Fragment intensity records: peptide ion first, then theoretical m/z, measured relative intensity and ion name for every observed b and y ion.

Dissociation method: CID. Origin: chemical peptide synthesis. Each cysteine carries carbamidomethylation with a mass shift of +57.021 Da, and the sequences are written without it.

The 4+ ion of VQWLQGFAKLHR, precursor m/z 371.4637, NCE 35
142.425	1 [y3+++]
175.119	15 [y1+]
185.124	10 [y4+++]
208.803	1 [y5+++]
228.134	85 [b2+]
276.833	82 [y7+++]
277.182	82 [y4++]
312.178	5 [y2+]
312.701	54 [y5++]
357.214	43 [y9+++]
414.214	179 [b3+]
414.746	1000 [y7++]
419.240	296 [y10+++]
425.262	10 [y3+]
461.926	41 [y11+++]
478.775	88 [y8++]
527.298	199 [b4+]
535.317	7 [y9++]
553.357	4 [y4+]
586.335	1 [b10++]
624.394	2 [y5+]
628.357	3 [y10++]
655.356	10 [b5+]
712.378	6 [b6+]
930.483	1 [b8+]

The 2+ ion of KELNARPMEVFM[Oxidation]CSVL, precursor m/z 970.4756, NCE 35
318.202	2 [y3+]
371.229	12 [b3+]
478.233	15 [y4+]
485.272	7 [b4+]
535.277	15 [b9++]
556.309	38 [b5+]
625.268	35 [y5+]
658.345	24 [b11++]
712.410	141 [b6+]
728.343	27 [y12++]
731.863	30 [b12++]
772.337	20 [y6+]
785.365	22 [y13++]
809.463	43 [b7+]
811.878	87 [b13++]
841.907	59 [y14++]
855.394	368 [b14++]
871.405	38 [y7+]
904.928	1000 [b15++]
906.428	219 [y15++]
940.503	93 [b8+]
1000.448	10 [y8+]
1069.546	128 [b9+]
1168.614	155 [b10+]
1228.541	50 [y10+]
1315.683	120 [b11+]
1384.642	25 [y11+]
1455.679	16 [y12+]
1462.718	44 [b12+]
1569.722	23 [y13+]
1682.806	18 [y14+]
1811.849	14 [y15+]

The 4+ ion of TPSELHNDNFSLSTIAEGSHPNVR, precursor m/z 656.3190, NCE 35
199.108	22 [b2+]
237.130	1 [y6+++]
243.145	16 [y4++]
256.137	5 [y7+++]
274.187	9 [y2+]
286.140	8 [b3+]
299.151	6 [y8+++]
333.166	3 [b6++]
355.191	19 [y6++]
360.525	10 [y10+++]
383.701	61 [y7++]
388.230	17 [y3+]
390.188	24 [b7++]
394.207	7 [y11+++]
415.182	18 [b4+]
423.218	12 [y12+++]
447.701	40 [b8++]
448.223	73 [y8++]
460.913	27 [y13+++]
483.741	309 [y9++]
485.283	210 [y4+]
489.923	11 [y14+++]
504.723	125 [b9++]
528.266	101 [b5+]
538.946	37 [y15+++]
540.283	235 [y10++]
576.960	30 [y16+++]
578.257	192 [b10++]
590.807	233 [y11++]
615.303	37 [y17+++]
621.773	122 [b11++]
622.342	143 [y5+]
634.323	1000 [y12++]
665.325	15 [b6+]
678.315	69 [b12++]
690.865	474 [y13++]
699.003	42 [y19+++]
709.374	18 [y6+]
713.331	85 [b20+++]
721.831	23 [b13++]
734.381	709 [y14++]
736.698	128 [y20+++]
745.682	25 [b21+++]
766.395	64 [y7+]
772.355	28 [b14++]
779.712	38 [y21+++]
783.696	38 [b22+++]
807.915	182 [y15++]
808.723	547 [y22+++]
816.719	24 [b23+++]
841.074	123 [y23+++]
864.937	132 [y16++]
894.395	115 [b8+]
895.438	40 [y8+]
922.450	49 [y17++]
957.447	15 [b18++]
966.475	49 [y9+]
1000.963	11 [b19++]
1008.438	54 [b9+]
1048.001	3 [y19++]
1069.493	5 [b20++]
1079.559	4 [y10+]
1155.506	21 [b10+]
1175.041	4 [b22++]
1180.607	1 [y11+]
1224.575	5 [b23++]
1242.539	14 [b11+]
1267.639	2 [y12+]
1355.623	3 [b12+]
1442.655	4 [b13+]
1467.755	2 [y14+]
1543.702	3 [b14+]

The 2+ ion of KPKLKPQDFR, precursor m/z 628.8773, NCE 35
175.119	2 [y1+]
226.155	68 [b2+]
298.218	1 [b5++]
322.187	1000 [y2+]
331.666	11 [y5++]
354.250	27 [b3+]
395.714	20 [y6++]
410.774	7 [b7++]
437.214	14 [y3+]
452.256	8 [y7++]
467.334	45 [b4+]
468.287	23 [b8++]
516.303	176 [y8++]
564.830	504 [y9++]
565.273	504 [y4+]
595.429	151 [b5+]
662.326	286 [y5+]
692.482	8 [b6+]
790.421	154 [y6+]
820.540	15 [b7+]
903.505	167 [y7+]
935.567	910 [b8+]
1031.600	140 [y8+]
1082.636	60 [b9+]
1128.652	44 [y9+]

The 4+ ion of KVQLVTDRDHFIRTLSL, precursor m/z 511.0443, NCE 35
219.134	181 [y2+]
228.171	71 [b2+]
235.160	18 [b4++]
295.187	19 [y5++]
314.191	17 [b8+++]
329.531	22 [y8+++]
332.218	22 [y3+]
335.218	28 [b6++]
351.729	26 [y6++]
352.533	35 [b9+++]
356.229	44 [b3+]
392.732	72 [b7++]
398.219	173 [b10+++]
419.907	184 [y10+++]
425.263	213 [y7++]
433.266	40 [y4+]
447.242	209 [b11+++]
458.249	60 [y11+++]
469.313	323 [b4+]
470.782	125 [b8++]
491.932	311 [y12+++]
524.955	39 [y13+++]
528.296	91 [b9++]
536.970	54 [b13+++]
551.306	43 [y9++]
562.649	101 [y14+++]
568.382	52 [b5+]
570.653	83 [b14+++]
589.367	417 [y5+]
596.825	633 [b10++]
608.348	811 [b15+++]
629.357	124 [y10++]
669.429	33 [b6+]
670.359	178 [b11++]
686.870	73 [y11++]
702.451	661 [y6+]
737.394	1000 [y12++]
784.456	46 [b7+]
786.928	150 [y13++]
843.470	302 [y14++]
849.519	119 [y7+]
855.476	24 [b14++]
907.500	40 [y15++]
912.018	9 [b15++]
940.557	4 [b8+]
955.534	2 [b16++]
986.578	10 [y8+]
1055.584	7 [b9+]
1101.605	2 [y9+]
1192.643	1 [b10+]

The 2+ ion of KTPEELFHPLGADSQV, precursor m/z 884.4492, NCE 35
246.145	1 [y2+]
327.203	6 [b3+]
333.177	25 [y3+]
448.204	11 [y4+]
456.245	23 [b4+]
462.233	6 [y9++]
519.241	19 [y5+]
540.280	11 [b9++]
576.262	59 [y6+]
585.288	45 [b5+]
592.309	11 [y11++]
596.822	8 [b10++]
625.332	16 [b11++]
660.851	41 [b12++]
689.346	63 [y7+]
698.372	44 [b6+]
718.364	282 [b13++]
721.352	25 [y13++]
761.880	147 [b14++]
769.878	632 [y14++]
786.399	1000 [y8+]
820.402	258 [y15++]
825.910	382 [b15++]
845.440	242 [b7+]
923.458	224 [y9+]
982.499	765 [b8+]
1070.526	128 [y10+]
1079.552	29 [b9+]
1183.611	134 [y11+]
1192.636	198 [b10+]
1249.658	47 [b11+]
1312.653	70 [y12+]
1320.695	68 [b12+]
1435.722	101 [b13+]
1441.696	14 [y13+]
1522.754	41 [b14+]
1538.749	228 [y14+]
1639.796	24 [y15+]
1650.812	10 [b15+]

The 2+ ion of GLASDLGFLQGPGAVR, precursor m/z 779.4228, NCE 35
242.150	10 [b3+]
274.187	68 [y2+]
329.182	6 [b4+]
345.224	35 [y3+]
399.235	8 [y8++]
402.246	10 [y4+]
444.209	39 [b5+]
472.769	4 [y9++]
499.299	312 [y5+]
501.280	8 [y10++]
556.320	1000 [y6+]
557.293	331 [b6+]
614.314	78 [b7+]
615.336	23 [y12++]
658.852	85 [y13++]
684.379	484 [y7+]
694.370	66 [y14++]
750.912	7 [y15++]
761.383	258 [b8+]
797.463	413 [y8+]
874.467	252 [b9+]
944.531	207 [y9+]
1001.553	536 [y10+]
1002.525	735 [b10+]
1059.547	194 [b11+]
1114.637	136 [y11+]
1156.600	6 [b12+]
1213.621	40 [b13+]
1229.664	57 [y12+]
1284.658	96 [b14+]
1316.696	26 [y13+]
1383.727	102 [b15+]
1387.733	6 [y14+]

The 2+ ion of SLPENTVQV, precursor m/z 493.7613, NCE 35
201.123	498 [b2+]
246.145	564 [y2+]
298.176	247 [b3+]
345.213	500 [y3+]
446.261	291 [y4+]
541.262	250 [b5+]
560.304	174 [y5+]
642.309	796 [b6+]
689.346	28 [y6+]
741.378	1000 [b7+]
786.399	822 [y7+]
869.436	756 [b8+]